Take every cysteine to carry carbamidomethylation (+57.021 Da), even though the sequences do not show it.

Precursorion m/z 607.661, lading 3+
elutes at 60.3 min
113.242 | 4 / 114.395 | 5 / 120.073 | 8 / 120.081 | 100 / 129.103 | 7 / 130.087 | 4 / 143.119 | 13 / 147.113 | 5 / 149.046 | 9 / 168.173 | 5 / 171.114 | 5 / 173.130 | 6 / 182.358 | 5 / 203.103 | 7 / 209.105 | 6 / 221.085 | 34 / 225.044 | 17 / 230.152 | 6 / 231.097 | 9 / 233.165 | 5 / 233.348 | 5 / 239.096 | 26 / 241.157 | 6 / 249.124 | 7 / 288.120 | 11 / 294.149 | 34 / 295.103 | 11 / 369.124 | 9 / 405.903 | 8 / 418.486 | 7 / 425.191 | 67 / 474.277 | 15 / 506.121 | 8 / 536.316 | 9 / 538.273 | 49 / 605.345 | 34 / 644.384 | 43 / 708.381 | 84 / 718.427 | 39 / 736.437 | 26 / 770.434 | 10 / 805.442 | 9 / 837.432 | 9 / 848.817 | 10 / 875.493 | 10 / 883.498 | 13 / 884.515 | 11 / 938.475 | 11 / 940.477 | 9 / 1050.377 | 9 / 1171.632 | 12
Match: LTHAISIFTEGILMM[Oxidation]K [98%]
Share of listed intensity explained: 70% | Bond coverage: 9 of 15 | Protein: WASH complex subunit 5 (WASHC5, Q12768) | Location: 676-691 | Protein's organism: Homo sapiens | Measured neutral mass: 1819.961 Da | Residues whose order the peaks leave open: L1-I5, S6-I7, G11-I12
Assigned peaks:
113.242 | 4 [unknown] / 114.395 | 5 [unknown] / 120.073 | 8 [unknown] / 120.081 | 100 [imm F] / 129.103 | 7 [y1-H2O] / 130.087 | 4 [y1-NH3] / 143.119 | 13 [internal GI-CO] / 147.113 | 5 [y1] / 149.046 | 9 [unknown] / 168.173 | 5 [unknown] / 171.114 | 5 [internal GI] / 173.130 | 6 [unknown] / 182.358 | 5 [unknown] / 203.103 | 7 [internal TE-CO] / 209.105 | 6 [internal HA] / 221.085 | 34 [unknown] / 225.044 | 17 [unknown] / 230.152 | 6 [y2-CH4SO] / 231.097 | 9 [internal TE] / 233.165 | 5 [unknown] / 233.348 | 5 [unknown] / 239.096 | 26 [unknown] / 241.157 | 6 [unknown] / 249.124 | 7 [internal FT] / 288.120 | 11 [internal TEG] / 294.149 | 34 [y2] / 295.103 | 11 [unknown] / 369.124 | 9 [unknown] / 405.903 | 8 [unknown] / 418.486 | 7 [unknown] / 425.191 | 67 [y3] / 474.277 | 15 [y4-CH4SO] / 506.121 | 8 [unknown] / 536.316 | 9 [b5] / 538.273 | 49 [y4] / 605.345 | 34 [b6-H2O] / 644.384 | 43 [y6-CH4SO] / 708.381 | 84 [y6] / 718.427 | 39 [b7-H2O] / 736.437 | 26 [b7] / 770.434 | 10 [unknown] / 805.442 | 9 [unknown] / 837.432 | 9 [y7] / 848.817 | 10 [unknown] / 875.493 | 10 [unknown] / 883.498 | 13 [b8] / 884.515 | 11 [unknown] / 938.475 | 11 [y8] / 940.477 | 9 [unknown] / 1050.377 | 9 [unknown] / 1171.632 | 12 [unknown]

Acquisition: The material is from Homo sapiens. For digestion, trypsin was used. The technique used to fragment the peptides was HCD.